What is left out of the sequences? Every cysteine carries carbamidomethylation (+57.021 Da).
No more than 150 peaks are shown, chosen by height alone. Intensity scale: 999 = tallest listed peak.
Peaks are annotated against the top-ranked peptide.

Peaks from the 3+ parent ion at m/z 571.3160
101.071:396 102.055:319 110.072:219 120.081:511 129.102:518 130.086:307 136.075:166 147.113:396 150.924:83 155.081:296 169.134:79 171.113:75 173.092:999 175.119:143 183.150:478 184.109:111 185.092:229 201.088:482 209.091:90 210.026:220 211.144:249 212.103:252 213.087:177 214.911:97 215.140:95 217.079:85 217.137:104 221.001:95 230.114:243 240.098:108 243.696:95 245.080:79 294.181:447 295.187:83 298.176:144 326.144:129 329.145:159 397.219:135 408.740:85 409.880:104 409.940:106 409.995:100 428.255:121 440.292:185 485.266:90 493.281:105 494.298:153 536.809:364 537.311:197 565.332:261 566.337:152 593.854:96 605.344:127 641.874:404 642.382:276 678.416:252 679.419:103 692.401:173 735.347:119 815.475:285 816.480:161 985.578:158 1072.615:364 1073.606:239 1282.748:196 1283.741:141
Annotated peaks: 147.11 y_1 | 294.18 y_2 | 494.30 y_4 | 565.33 y_5 | 678.42 y_6 | 815.48 y_7 | 985.58 y_9 | 1072.62 y_10 | 536.81 y_10++ | 1282.75 y_12 | 641.87 y_12++ | 692.40 y_13++ | 201.09 b_2 | 329.15 b_3 | 129.10 y_1-H2O | 130.09 y_1-NH3 | 173.09 a_2 | 171.11 int. GL | 183.15 int. PL-CO | 211.14 int. PL | 212.10 int. QT-H2O | 230.11 int. QT | 298.18 int. PLS | 101.07 Imm-Q | 102.06 Imm-E | 110.07 Imm-H | 120.08 Imm-F | 295.19 y_2 M+1 | 537.31 y_10++ M+1 | 566.34 y_5 M+1 | 679.42 y_6 M+1 | 816.48 y_7 M+1 | 1283.74 y_12 M+1
Leading candidate: AEQTPLSGLHIASLFK
Posterior probability: 0.99
Modified residues: none; Chemical formula: C78H126N20O23; Precursor mass error: -2.5 ppm; Share of listed intensity explained: 69%

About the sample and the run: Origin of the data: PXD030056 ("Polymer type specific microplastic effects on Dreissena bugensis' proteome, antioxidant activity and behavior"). This sample is of Dreissena rostriformis bugensis origin. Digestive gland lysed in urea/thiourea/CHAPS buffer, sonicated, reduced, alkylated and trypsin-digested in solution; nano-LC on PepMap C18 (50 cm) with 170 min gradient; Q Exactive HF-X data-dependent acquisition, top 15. The sample: material: digestive gland. The peptides result from digestion with trypsin. Instrument for these spectra: Q Exactive HF-X.